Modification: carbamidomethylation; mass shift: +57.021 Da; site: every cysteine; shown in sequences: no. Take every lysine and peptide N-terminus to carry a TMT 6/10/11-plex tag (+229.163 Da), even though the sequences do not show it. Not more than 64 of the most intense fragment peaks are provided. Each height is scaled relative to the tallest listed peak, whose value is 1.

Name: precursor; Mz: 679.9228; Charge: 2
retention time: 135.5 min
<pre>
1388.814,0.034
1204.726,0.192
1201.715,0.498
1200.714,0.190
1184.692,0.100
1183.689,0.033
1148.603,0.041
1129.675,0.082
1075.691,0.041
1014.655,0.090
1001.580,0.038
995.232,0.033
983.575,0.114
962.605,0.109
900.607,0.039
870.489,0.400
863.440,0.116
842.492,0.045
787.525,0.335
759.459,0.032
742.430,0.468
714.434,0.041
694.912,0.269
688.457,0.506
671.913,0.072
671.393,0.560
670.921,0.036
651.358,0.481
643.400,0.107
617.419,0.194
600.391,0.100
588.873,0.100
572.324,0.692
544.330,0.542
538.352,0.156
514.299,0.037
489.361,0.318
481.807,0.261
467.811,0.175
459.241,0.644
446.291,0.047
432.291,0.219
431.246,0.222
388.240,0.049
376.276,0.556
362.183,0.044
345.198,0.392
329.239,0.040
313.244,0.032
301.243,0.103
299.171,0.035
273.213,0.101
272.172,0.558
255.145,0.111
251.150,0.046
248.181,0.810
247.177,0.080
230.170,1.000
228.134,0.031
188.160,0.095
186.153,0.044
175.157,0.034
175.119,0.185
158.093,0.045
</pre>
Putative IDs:
1. DNIVAQLK | 99%
Molecular formula: C55[13C]8H109N13[15N]2O17 | Theoretical neutral mass: 1357.8335 Da | Intensity explained: 57% | Cleavages seen: 7 of 7 | Species: Homo sapiens | Stretches of unproven order: none
Peak annotations: 230.170 -> whole tag, 572.324 -> b3+, 459.241 -> b2+, 671.393 -> b4+, 376.276 -> y1+, 544.330 -> a3+, 688.457 -> y4+, 742.430 -> b5+, 870.489 -> b6+, 345.198 -> b1+, 787.525 -> y5+, 489.361 -> y2+, 431.246 -> a2+, 617.419 -> y3+, 983.575 -> b7+, 643.400 -> a4+, 600.391 -> y3-NH3+, 1014.655 -> y7+, 842.492 -> a6+, 714.434 -> a5+, 900.607 -> y6+, 670.921 -> p-H2O++, 299.171 -> int. VAQ, 228.134 -> int. NI

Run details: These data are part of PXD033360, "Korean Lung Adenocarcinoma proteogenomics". The material is from Homo sapiens. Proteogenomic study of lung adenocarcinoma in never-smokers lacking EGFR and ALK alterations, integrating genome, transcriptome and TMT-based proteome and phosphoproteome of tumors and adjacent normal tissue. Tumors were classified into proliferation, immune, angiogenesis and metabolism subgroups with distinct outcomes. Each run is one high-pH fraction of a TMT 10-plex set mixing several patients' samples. Experimental condition: material: lung tissue; clinical group: never-smoker lung adenocarcinoma without EGFR or ALK alteration; extract: tryptic peptides, high-pH reversed-phase fraction, global proteome; fraction: 4. The protein sample was treated with trypsin for digestion. Mass spectrometer Q Exactive, fragmentation HCD.